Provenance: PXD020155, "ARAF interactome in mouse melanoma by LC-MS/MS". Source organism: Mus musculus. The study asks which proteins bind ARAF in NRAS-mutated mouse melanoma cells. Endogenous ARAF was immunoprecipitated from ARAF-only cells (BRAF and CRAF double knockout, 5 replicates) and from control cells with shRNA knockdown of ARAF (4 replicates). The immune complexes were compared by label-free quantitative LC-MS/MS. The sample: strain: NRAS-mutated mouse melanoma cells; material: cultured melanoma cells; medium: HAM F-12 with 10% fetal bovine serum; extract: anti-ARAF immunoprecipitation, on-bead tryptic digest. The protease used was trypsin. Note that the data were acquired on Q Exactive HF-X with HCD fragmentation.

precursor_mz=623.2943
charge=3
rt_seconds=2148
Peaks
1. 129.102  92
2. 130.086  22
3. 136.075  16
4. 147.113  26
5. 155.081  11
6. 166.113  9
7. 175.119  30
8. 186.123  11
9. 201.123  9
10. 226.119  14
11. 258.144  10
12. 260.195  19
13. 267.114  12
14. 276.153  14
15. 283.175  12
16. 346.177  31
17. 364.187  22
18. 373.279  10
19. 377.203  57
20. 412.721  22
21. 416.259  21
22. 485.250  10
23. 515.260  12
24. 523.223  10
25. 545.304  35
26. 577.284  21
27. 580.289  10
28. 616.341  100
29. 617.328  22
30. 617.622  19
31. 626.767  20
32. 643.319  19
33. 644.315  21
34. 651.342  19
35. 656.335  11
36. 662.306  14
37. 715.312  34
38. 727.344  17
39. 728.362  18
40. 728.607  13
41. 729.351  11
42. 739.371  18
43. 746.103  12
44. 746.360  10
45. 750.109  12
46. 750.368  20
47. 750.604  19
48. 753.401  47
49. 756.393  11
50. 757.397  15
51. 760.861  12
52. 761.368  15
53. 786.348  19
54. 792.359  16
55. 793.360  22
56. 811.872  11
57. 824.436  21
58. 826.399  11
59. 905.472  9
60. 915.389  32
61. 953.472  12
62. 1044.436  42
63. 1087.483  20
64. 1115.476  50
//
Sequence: WRDAADAEEAHAEGLAR (prob. 0.99)
Modifications: none
Formula: C78H118N26O28
Monoisotopic mass: 1866.8609 Da
Cleavages seen: 10 of 16
Protein match: E3 ubiquitin-protein ligase Praja-1 (Pja1, O55176)
Location: 244-260
Organism: Mus musculus
Neutral mass: 1866.861 Da
Peak assignments: 616.341 = y6, 377.203 = y7++, 1115.476 = b10, 753.401 = y7, 1044.436 = b9, 545.304 = y5, 715.312 = b6, 915.389 = b8, 175.119 = y1, 412.721 = y8++, 416.259 = y4, 577.284 = y11++, 824.436 = y8, 1087.483 = a10, 626.767 = b11++, 617.622 = precursor-NH3+++, 786.348 = b7, 953.472 = y9, 811.872 = b15++